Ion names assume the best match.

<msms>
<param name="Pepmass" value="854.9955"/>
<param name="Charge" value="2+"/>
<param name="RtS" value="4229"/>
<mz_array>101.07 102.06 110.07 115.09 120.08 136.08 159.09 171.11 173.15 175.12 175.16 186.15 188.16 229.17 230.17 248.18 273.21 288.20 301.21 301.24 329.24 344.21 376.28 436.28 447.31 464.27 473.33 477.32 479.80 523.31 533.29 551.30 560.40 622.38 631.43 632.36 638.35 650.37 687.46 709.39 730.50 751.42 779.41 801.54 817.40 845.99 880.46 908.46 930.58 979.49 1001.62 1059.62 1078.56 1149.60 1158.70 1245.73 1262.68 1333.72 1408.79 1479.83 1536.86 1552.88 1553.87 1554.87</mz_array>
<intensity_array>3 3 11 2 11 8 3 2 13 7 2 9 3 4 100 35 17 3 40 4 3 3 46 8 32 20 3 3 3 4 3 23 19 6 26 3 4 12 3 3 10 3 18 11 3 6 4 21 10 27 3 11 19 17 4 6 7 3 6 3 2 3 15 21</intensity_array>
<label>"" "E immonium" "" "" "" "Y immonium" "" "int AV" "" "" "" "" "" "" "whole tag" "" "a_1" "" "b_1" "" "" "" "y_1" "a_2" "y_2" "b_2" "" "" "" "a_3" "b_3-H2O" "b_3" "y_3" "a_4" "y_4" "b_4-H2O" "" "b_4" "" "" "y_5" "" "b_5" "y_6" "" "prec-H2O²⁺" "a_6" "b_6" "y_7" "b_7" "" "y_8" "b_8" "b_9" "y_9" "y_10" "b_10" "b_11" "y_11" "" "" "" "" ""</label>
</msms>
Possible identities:
1) [TMT6plex]-AYSVEEAVALAK[TMT6plex] - high
Monoisotopic mass: 1707.9813 Da
Mass error: -2.8 ppm
Explained intensity: 74%
Cleavages seen: 11 of 11
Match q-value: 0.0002
Residues whose order the peaks leave open: none

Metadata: Enzyme used for proteolysis: trypsin. The mass spectrometer used was Q Exactive, with HCD as the fragmentation method.